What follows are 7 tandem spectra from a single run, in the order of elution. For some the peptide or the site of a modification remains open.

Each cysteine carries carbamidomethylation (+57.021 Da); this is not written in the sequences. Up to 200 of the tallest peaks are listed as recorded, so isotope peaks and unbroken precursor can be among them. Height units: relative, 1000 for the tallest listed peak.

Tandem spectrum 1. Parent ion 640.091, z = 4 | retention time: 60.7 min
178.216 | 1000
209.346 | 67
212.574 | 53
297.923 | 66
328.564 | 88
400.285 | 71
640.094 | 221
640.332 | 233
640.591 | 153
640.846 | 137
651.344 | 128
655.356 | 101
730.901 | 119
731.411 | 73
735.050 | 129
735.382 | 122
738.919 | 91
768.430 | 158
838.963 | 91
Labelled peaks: 655.356 (y5), 768.430 (y6), 640.094 (precursor^4)
Best match: LKEENFFGPK[GG]EEVKLETHIR
Estimated probability: 0.20
Not ruled out: LKEENFFGPKEEVK[GG]LETHIR (0.20); LK[GG]EENFFGPKEEVKLETHIR (0.20); something else (0.40)

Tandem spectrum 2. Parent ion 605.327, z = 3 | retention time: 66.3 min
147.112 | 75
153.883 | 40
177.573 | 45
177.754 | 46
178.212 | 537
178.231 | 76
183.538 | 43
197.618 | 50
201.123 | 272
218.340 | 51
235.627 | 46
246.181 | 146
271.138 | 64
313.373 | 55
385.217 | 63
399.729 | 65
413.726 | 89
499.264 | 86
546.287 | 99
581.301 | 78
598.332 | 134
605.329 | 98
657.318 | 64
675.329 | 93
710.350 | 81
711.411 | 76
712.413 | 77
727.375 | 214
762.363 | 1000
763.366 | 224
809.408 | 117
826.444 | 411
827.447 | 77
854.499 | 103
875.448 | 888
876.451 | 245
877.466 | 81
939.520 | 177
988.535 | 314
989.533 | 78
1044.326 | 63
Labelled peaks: 147.112 (y1), 246.181 (y2), 546.287 (y5), 675.329 (y6), 762.363 (y7), 875.448 (y8), 988.535 (y9), 727.375 (b6), 826.444 (b7), 413.726 (b7^2), 939.520 (b8), 657.318 (y6-H2O), 710.350 (b6-NH3), 809.408 (b7-NH3), 201.123 (a2), 605.329 (precursor^3), 385.217 (K[GG]AA internal), 499.264 (K[GG]AAN internal), 763.366 (y7+i), 827.447 (b7+i), 876.451 (y8+i), 989.533 (y9+i)
Best match: DIK[GG]AANVLLSEQGDVK
Estimated probability: 0.99

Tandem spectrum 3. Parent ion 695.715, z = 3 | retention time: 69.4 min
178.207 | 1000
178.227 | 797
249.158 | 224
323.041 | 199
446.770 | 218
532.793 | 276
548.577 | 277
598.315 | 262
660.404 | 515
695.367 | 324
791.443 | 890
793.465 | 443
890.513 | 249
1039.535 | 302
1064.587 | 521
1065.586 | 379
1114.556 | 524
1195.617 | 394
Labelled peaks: 660.404 (y5), 791.443 (y6), 890.513 (y7), 249.158 (b4^2), 793.465 (b8), 446.770 (b9^2), 1064.587 (b11), 532.793 (b11^2), 1195.617 (b12), 598.315 (b12^2), 1065.586 (b11+i)
Best match: LNRLPAAGVGDMVMATVK[GG]K
Estimated probability: 0.85
Not ruled out: LNRLPAAGVGDMVMATVKK[GG] (0.05)

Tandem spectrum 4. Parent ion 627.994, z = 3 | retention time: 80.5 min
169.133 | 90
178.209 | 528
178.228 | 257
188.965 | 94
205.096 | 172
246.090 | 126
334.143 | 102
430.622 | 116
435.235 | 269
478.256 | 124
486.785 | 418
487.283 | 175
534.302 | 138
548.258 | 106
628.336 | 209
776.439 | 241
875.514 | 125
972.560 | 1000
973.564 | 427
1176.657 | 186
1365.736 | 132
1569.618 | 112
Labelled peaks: 435.235 (y3), 534.302 (y4), 776.439 (y5), 875.514 (y6), 972.560 (y7), 486.785 (y7^2), 1176.657 (y9), 205.096 (b2), 334.143 (b3), 246.090 (GMG internal), 487.283 (y7^2+i), 973.564 (y7+i)
Best match: FGEAIGMGFPVK[GG]VPYR
Estimated probability: 0.99

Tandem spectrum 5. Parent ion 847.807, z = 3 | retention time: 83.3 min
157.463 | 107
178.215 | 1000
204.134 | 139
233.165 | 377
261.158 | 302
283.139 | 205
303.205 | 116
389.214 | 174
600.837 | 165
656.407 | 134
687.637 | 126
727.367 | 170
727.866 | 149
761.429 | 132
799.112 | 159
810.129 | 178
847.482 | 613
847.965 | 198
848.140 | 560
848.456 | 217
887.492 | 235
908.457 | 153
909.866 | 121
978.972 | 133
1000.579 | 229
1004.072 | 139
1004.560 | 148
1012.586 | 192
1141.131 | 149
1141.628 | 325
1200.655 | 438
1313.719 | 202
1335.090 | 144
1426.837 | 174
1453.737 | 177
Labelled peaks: 204.134 (y2), 389.214 (y4), 887.492 (y8), 1000.579 (y9), 1200.655 (y11), 600.837 (y11^2), 1313.719 (y12), 1426.837 (y13), 1012.586 (y17^2), 1141.131 (y19^2), 261.158 (b2), 1004.072 (y17-NH3^2), 1004.560 (b16-NH3^2), 233.165 (a2), 1141.628 (y19^2+i)
Best match: FLEQQNK[GG]ILLAELEQLKGQGK
Estimated probability: 0.90

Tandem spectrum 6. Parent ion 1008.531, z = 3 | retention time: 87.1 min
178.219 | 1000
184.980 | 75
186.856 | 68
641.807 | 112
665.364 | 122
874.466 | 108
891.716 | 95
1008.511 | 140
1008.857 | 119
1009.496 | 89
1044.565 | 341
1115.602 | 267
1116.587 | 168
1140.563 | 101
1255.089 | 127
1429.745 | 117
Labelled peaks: 874.466 (y7), 1044.565 (y9), 1115.602 (y10), 665.364 (b6), 641.807 (b11^2)
Best match: SVLHEVMEQQTLSIAK[GG]AGIICQLNAR
Estimated probability: 0.60
Not ruled out: something else (0.40)

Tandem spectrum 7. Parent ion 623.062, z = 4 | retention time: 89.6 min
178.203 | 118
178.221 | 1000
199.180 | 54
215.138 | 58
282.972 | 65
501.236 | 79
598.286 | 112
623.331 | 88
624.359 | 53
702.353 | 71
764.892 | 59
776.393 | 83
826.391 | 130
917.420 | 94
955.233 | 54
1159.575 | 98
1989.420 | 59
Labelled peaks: 917.420 (y6), 1159.575 (y8), 702.353 (y10^2), 501.236 (b4), 598.286 (b5), 826.391 (b7)
Best match: KQDEPIDLFMIEIMEMK[GG]HK
Estimated probability: 0.85
Not ruled out: something else (0.15)

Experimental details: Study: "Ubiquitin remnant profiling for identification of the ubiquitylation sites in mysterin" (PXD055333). Biological source: Homo sapiens. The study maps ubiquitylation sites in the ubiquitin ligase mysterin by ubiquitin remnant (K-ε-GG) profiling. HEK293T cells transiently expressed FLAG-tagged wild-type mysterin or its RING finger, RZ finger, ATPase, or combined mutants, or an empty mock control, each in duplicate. The sample: strain: HEK293T; material: cells; genotype: mysterin ATPase mutant (K2426A/K2775A) overexpression; extract: K-ε-GG ubiquitin remnant peptide enrichment. The protein sample was treated with trypsin for digestion. Fragmentation by HCD; spectra measured on Orbitrap Fusion Lumos.